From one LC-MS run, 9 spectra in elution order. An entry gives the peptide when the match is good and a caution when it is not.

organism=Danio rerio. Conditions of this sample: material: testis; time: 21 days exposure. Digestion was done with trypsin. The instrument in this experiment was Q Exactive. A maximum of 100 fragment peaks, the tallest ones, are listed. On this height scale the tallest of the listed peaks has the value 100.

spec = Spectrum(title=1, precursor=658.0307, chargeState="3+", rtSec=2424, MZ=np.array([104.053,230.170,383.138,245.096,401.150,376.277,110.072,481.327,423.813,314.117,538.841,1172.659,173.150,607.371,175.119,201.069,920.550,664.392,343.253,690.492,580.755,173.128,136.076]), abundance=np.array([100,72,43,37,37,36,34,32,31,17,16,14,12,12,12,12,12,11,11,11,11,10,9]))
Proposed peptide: [+42.0106]-AMSSILNHDDIK[+229.1629]K[+229.1629] (secure)
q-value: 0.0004
Source protein: Parvalbumin 6 isoform X1 (pvalb6, A0AC58IIH2)
Ions assigned: 104.05 (M immonium), 110.07 (H immonium), 230.17 (cleaved tag), 245.10 (b2), 314.12 (b3-H2O), 376.28 (y1), 401.15 (b4-H2O), 423.81 (y3++), 481.33 (y4++), 538.84 (y5++), 607.37 (y6++), 664.39 (y7++)

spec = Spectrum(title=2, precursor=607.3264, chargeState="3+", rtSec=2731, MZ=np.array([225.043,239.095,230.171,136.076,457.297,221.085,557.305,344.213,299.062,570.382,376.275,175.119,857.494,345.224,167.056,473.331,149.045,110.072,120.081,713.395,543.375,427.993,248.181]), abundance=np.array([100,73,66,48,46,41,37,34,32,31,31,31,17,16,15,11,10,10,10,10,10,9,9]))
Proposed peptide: [+229.1629]-NLLTGEYSGVPDVAR (secure)
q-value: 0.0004
Source protein: Aconitate hydratase, mitochondrial (aco2, Q6PEI6)
Ions assigned: 136.08 (Y immonium), 175.12 (y1), 230.17 (cleaved tag), 344.21 (b1), 345.22 (y3), 457.30 (b2), 557.31 (y5), 570.38 (b3), 713.40 (y7), 857.49 (b6)

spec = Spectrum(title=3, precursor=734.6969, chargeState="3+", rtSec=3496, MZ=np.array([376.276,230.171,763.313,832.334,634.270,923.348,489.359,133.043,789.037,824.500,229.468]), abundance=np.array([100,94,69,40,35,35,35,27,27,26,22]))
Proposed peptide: [+229.1629]-DC[+57.0215]EEC[+57.0215]INLDSTFIK[+229.1629] (probable)
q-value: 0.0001
Source protein: Stress-induced-phosphoprotein 1 (stip1, Q5RKM3)
Ions assigned: 133.04 (C(cam) immonium), 230.17 (cleaved tag), 376.28 (y1), 489.36 (y2), 634.27 (b3), 763.31 (b4), 824.50 (y5), 923.35 (b5)

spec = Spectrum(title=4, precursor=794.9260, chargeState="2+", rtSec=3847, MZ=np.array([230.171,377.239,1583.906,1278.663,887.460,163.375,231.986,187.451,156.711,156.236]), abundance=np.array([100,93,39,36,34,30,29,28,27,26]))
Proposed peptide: [+229.1629]-FLPDAEAAEALGR (uncertain)
Ions assigned: 230.17 (cleaved tag), 377.24 (b1), 887.46 (y9)

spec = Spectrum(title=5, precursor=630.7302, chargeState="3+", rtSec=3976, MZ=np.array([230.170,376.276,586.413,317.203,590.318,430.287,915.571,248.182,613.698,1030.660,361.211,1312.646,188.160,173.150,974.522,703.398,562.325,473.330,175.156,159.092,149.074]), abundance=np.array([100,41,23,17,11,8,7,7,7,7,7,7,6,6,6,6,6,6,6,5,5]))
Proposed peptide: [+229.1629]-SLC[+57.0215]IPFK[+229.1629]PLK[+229.1629] (secure)
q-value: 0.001
Source protein: Bifunctional glutamate/proline--tRNA ligase (eprs1, A0A8M3ARK1)
Ions assigned: 230.17 (cleaved tag), 317.20 (b1), 376.28 (y1), 430.29 (b2), 562.33 (a3), 586.41 (y3), 590.32 (b3), 703.40 (b4)

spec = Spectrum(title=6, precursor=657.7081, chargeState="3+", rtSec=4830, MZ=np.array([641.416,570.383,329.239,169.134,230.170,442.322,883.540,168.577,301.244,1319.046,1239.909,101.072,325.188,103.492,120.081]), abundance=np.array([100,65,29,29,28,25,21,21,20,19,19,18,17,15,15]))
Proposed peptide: [+229.1629]-VLQALEPVQLAQNYR (probable)
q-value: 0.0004
Source protein: 26S proteasome non-ATPase regulatory subunit 5 (psmd5, F1QU35)
Ions assigned: 101.07 (Q immonium), 230.17 (cleaved tag), 301.24 (a1), 325.19 (internal-PVQ), 329.24 (b1), 442.32 (b2), 570.38 (b3), 641.42 (b4), 883.54 (b6)

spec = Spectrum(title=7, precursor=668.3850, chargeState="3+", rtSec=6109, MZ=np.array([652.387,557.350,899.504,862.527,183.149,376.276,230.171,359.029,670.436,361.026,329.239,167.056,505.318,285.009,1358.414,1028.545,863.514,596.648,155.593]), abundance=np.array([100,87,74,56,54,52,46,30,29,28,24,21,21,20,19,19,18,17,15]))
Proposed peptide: [+229.1629]-VIDINDEIPIFEK[+229.1629] (secure)
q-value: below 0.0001
Source protein: Cadherin-17 precursor (cdh17, A0AB13A8W0)
Ions assigned: 230.17 (cleaved tag), 329.24 (b1), 376.28 (y1), 505.32 (y2), 557.35 (b3), 652.39 (y3), 670.44 (b4), 862.53 (y5), 899.50 (b6), 1028.55 (b7)

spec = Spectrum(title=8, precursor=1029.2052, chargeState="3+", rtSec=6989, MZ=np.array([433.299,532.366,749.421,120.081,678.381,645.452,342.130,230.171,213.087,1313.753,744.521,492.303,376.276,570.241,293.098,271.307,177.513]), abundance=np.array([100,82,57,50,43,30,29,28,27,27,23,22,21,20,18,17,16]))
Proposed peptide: [+229.1629]-YVWASSEGGTFSGITPDEIDVIVGK[+229.1629] (probable)
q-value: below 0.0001
Source protein: Profilin (pfn2a, Q7ZVJ0)
Ions assigned: 120.08 (F immonium), 213.09 (internal-PD), 230.17 (cleaved tag), 342.13 (internal-PDE), 376.28 (y1), 433.30 (y2), 492.30 (b2), 532.37 (y3), 570.24 (internal-PDEID), 645.45 (y4), 678.38 (b3), 744.52 (y5), 749.42 (b4), 1313.75 (y10)

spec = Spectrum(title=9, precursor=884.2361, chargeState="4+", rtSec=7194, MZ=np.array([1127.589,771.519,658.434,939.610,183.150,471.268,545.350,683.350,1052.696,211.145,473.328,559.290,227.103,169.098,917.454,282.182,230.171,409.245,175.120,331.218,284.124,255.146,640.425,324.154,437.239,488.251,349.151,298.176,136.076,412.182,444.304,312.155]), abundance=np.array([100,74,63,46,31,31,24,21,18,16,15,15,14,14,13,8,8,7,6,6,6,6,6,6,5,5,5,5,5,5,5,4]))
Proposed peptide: [+229.1629]-TITILPALIQSEPEPIYNAIPLSFPDAQPR (probable)
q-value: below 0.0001
Source protein: Complement component C9 (c9, B8A565)
Ions assigned: 136.08 (Y immonium), 169.10 (internal-PA), 175.12 (y1), 183.15 (internal-LP-CO), 211.15 (internal-LP), 227.10 (internal-EP), 230.17 (cleaved tag), 255.15 (y2-NH3), 282.18 (internal-LPA), 284.12 (internal-PDA), 298.18 (internal-PLS), 324.15 (internal-PEP), 331.22 (b1), 349.15 (internal-YNA), 412.18 (internal-PDAQ), 437.24 (internal-PEPI), 444.30 (b2), 471.27 (y4), 488.25 (internal-PIYN), 545.35 (b3), 559.29 (internal-PIYNA), 640.43 (b4-H2O), 658.43 (b4), 683.35 (y6), 771.52 (b5), 917.45 (y8), 939.61 (b7), 1052.70 (b8), 1127.59 (y10)